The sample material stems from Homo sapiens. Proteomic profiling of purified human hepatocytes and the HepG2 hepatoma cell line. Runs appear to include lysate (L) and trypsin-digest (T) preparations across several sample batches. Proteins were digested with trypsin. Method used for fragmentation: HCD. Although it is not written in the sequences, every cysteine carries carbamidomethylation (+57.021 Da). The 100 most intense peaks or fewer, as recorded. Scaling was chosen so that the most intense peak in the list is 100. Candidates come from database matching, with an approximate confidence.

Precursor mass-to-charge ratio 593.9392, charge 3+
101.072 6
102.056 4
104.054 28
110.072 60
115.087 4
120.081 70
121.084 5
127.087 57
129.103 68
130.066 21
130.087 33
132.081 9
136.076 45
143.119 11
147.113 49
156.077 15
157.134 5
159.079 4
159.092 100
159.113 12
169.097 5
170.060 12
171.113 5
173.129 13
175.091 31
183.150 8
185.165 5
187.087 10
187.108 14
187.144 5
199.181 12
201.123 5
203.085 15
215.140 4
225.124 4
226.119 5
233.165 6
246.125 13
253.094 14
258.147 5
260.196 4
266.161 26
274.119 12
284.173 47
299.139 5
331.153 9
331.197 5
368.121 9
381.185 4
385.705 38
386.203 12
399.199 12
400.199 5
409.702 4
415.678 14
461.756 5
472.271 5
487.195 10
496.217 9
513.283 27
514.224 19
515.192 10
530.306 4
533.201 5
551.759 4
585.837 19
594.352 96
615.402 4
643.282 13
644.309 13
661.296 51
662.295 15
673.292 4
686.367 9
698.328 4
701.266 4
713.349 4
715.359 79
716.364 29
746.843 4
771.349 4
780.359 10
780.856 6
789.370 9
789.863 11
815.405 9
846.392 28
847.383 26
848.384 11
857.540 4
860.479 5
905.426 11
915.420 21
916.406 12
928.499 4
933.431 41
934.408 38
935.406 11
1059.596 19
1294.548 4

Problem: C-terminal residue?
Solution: Lysine (K)

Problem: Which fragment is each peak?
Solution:
147.113 y1
284.173 y2
399.199 y3
514.224 y4
661.296 y5
331.153 y5 2+
847.383 y6
934.408 y7
789.370 y12 2+
203.085 b2
472.271 b4
715.359 b6
846.392 b7
933.431 b8
129.103 y1-H2O
130.087 y1-NH3
266.161 y2-H2O
381.185 y3-H2O
496.217 y4-H2O
643.282 y5-H2O
415.678 y6-NH3 2+
780.359 y12-H2O 2+
698.328 b6-NH3
915.420 b8-H2O
916.406 b8-NH3
175.091 a2
246.125 int(SW-CO)
253.094 int(DH)
274.119 int(SW)
368.121 int(DDH)
513.283 int(LRQD)
515.192 int(FDDH)
101.072 Q immonium
104.054 M immonium
110.072 H immonium
120.081 F immonium
159.092 W immonium
121.084 F immonium 13C
400.199 y3 13C
662.295 y5 13C
716.364 b6 13C
780.856 y12-H2O 2+ 13C
848.384 y6 13C
935.406 y7 13C

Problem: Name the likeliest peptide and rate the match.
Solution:
1. AMLRQDMSWFDDHK (prob. 99%)

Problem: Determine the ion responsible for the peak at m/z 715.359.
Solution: Peak m/z 715.359 -> b6: the first 6 residues (AMLRQD), charge 1+.

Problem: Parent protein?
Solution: Phosphatidylcholine translocator ABCB4 (ABCB4, P21439), residues 794 to 807.